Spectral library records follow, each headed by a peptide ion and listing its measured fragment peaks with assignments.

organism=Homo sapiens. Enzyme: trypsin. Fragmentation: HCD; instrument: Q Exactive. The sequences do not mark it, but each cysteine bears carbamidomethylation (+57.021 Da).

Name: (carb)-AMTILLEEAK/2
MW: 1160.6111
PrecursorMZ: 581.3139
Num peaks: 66
84.045 15 immonium E-H2O
84.081 27 immonium K-NH3
86.097 81 immonium L/I
87.056 102 a1
104.053 763 immonium M
115.050 162 b1
127.087 61
129.102 49 y1-H2O
130.086 27 y1-NH3
147.113 92 y1
160.079 18
169.133 17
175.090 86
187.144 125 int. TI-CO
197.128 26 int. TI-H2O
199.180 29 int. IL-CO
200.139 17 y2-H2O
203.085 70
205.100 45 int. MT-CO
215.085 42 int. MT-H2O
215.139 65 int. TI
218.096 76 a2
218.150 177 y2
227.175 47 int. IL
233.095 41 int. MT
243.133 31 int. LE
246.090 273 b2
286.122 75
301.133 30
303.112 30
304.132 50
319.141 34 a3
328.170 30 int. MTI-H2O
328.222 27 int. TIL
329.127 605 b3-H2O
329.181 60 y3-H2O
346.180 19 int. MTI
347.137 273 b3
347.191 107 y3
356.216 22 int. LLE
371.211 37
372.175 24 int. LEE
397.192 20
399.205 35
414.216 35
442.211 333 b4-H2O
449.767 18 y8-H2O 2+
458.222 55 y4-H2O
460.222 128 b4
476.235 223 y4
485.262 33 int. LLEE
499.283 20
515.284 75 y9-H2O 2+
528.303 15
550.804 103
556.295 44
572.305 40 precursor-H2O 2+
573.305 69 b5
589.318 424 y5
684.390 20 y6-H2O
702.402 999 y6
815.486 413 y7
916.534 502 y8
926.515 25
1029.554 28 y9-H2O
1047.576 122 y9
Est. probability: 0.90

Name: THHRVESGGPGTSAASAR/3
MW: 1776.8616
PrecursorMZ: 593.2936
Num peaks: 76
129.102 46
155.082 13 int. GP
166.061 19
167.093 67
175.118 50 y1
195.088 128
211.119 56 a2
222.088 84
239.093 15
239.114 421 b2
299.062 15
316.176 14 b5 2+
330.174 14
333.189 45 y3
355.070 164
366.695 13
380.697 24 b6 2+
400.208 65 y9-H2O 2+
404.226 76 y4
409.210 157 y9 2+
424.212 24 b7 2+
425.181 64
452.725 18 b8 2+
475.263 104 y5
481.238 98 b9 2+
481.734 22
482.198 24
503.197 50
505.266 15
515.216 25
518.212 17
522.732 25
523.718 20
524.224 92
527.277 79
527.772 17
529.759 25 b10 2+
531.742 24
534.263 15
535.721 19
536.719 22
544.726 185
549.270 16 b11-H2O 2+
553.608 20
553.731 515
558.271 77 b11 2+
559.612 208 y17 3+
562.294 213 y6
563.287 19
567.278 19
575.614 72
576.738 19
578.623 27
581.286 58
587.292 222 precursor-H2O 3+
599.790 19 b12-H2O 2+
608.792 65 b12 2+
609.303 17
643.303 24 b13-H2O 2+
652.309 20 b13 2+
663.342 109 y7
701.855 96 y15 2+
720.363 145 y8
723.354 16 b15 2+
761.384 56 y16-H2O 2+
761.881 67 y16-NH3 2+
770.382 999 y16 2+
792.916 21
817.409 84 y9
904.440 49 b8
931.461 26 y11
960.468 15
961.461 202 b9
976.402 88
1018.498 49 y12
1115.529 17 b11
Est. probability: 0.99

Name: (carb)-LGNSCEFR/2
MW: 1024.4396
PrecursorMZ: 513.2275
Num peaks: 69
72.081 40
74.061 12
84.045 13 immonium E-H2O
84.081 25
86.097 863 immonium L/I
87.056 82 immonium N
88.040 31
102.055 12 immonium E
110.072 15
120.081 58 immonium F
129.102 906 a1
130.086 16
136.076 13
143.118 43
147.113 11
157.060 16
157.097 361 b1
171.113 106
172.071 23 int. GN
174.087 15 int. NS-CO
175.119 111 y1
187.107 14
197.091 14
199.180 19
202.081 31 int. NS
214.118 63 b2
240.134 14
259.104 24 int. GNS
283.140 18
285.155 65
305.161 14 y2-NH3
311.134 16 b3-NH3
322.187 155 y2
328.161 18 b3
340.646 15 y5-H2O 2+
349.650 28 y5 2+
372.186 14
380.638 13
397.666 53 y6-H2O 2+
398.161 84
406.671 19 y6 2+
408.561 19
415.193 14 b4
417.661 20
426.175 14 y7-H2O 2+
426.670 28 y7-NH3 2+
433.219 18 y3-H2O
451.230 100 y3
470.249 20
482.722 22
483.213 89
491.724 56
495.709 12
496.200 22
504.221 13 precursor-H2O 2+
583.332 21
611.260 197 y4
680.283 25 y5-H2O
698.292 321 y5
708.277 33
771.398 19
795.310 70 y6-NH3
812.334 214 y6
834.321 22
851.346 57
852.330 317 y7-NH3
862.314 15
869.356 999 y7
880.332 27
Est. probability: 0.85

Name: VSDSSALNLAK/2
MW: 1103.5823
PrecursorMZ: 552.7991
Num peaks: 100
84.045 12
84.081 73 immonium K-NH3
85.011 19
86.097 252 immonium L/I
86.102 12
92.017 17
101.071 37
104.053 12
110.072 96
111.092 35
114.091 30
120.081 13
129.066 17
129.102 105 y1-H2O
130.086 50 y1-NH3
136.076 55
141.102 48
147.113 112 y1
157.061 37 int. SS-H2O
159.113 645 a2
169.097 53 b2-H2O
175.071 76 int. SS
175.119 33
178.053 68
185.057 13 int. SD-H2O
185.165 82
187.042 66
187.108 610 b2
187.144 12
199.107 12
200.139 13 y2-H2O
203.066 122 int. SD
210.025 40
218.150 116 y2
223.156 13
227.103 14
228.134 32 int. LN
262.056 13
272.088 38 int. SDS-H2O
275.171 19
284.124 145 b3-H2O
290.097 58 int. SDS
299.171 37 int. ALN
302.135 92 b3
331.232 72 y3
341.108 17
349.714 12 y7-H2O 2+
353.155 21
359.119 19
361.133 12 int. DSSA
361.174 15 a4
371.156 18 b4-H2O
389.166 49 b4
393.228 12 y8-H2O 2+
428.253 14 y4-NH3
430.154 17
445.276 177 y4
448.168 15
450.744 16 y9-H2O 2+
494.260 17 y10-H2O 2+
504.249 14
517.248 13
525.324 32
534.789 12
543.794 55 precursor-H2O 2+
544.287 13 precursor-NH3 2+
558.361 182 y5
586.324 14
588.264 18
629.397 249 y6
644.309 14
652.971 12
660.312 14 b7
665.630 15
675.295 15
687.379 40
698.417 20 y7-H2O
701.346 42
716.429 325 y7
724.323 17
731.386 13
733.327 12
765.326 19
772.378 13
785.449 18 y8-H2O
788.365 25
803.462 472 y8
847.408 39
859.424 15
896.404 17
900.477 60 y9-H2O
903.443 48
918.488 925 y9
960.402 19
969.508 15
987.513 135 y10-H2O
988.502 68 y10-NH3
997.502 12
1005.521 999 y10
1015.514 45
Est. probability: 0.99